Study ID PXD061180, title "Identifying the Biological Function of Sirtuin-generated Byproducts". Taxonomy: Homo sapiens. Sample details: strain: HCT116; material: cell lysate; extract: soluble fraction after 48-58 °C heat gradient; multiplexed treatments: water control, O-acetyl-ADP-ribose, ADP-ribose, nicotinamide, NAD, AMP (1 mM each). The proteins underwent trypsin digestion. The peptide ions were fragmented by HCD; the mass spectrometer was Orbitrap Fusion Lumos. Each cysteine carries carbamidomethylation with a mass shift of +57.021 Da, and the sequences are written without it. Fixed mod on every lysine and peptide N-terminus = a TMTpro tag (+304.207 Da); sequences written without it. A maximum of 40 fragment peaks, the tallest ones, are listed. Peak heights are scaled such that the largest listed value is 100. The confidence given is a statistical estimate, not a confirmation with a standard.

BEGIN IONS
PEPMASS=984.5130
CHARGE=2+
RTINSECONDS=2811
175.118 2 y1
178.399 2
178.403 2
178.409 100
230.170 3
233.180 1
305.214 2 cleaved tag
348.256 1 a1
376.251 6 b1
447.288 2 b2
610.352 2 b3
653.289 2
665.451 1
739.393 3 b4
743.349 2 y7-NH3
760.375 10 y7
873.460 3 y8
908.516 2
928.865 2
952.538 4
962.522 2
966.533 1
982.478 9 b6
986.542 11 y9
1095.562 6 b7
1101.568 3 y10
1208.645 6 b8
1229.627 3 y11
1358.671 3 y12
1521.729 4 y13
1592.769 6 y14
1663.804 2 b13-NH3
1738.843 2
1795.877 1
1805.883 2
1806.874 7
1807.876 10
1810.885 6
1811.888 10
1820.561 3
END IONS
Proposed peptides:
* AAYEQDLLPGGCTLR | very high, 99%
PTMs: only the fixed ones; Elemental formula: C79[13C]7H139N21[15N]2O27S; Monoisotopic mass: 1967.0107 Da; Matched intensity: 35%; Cleavages seen: 9 of 14; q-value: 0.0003; Species: Homo sapiens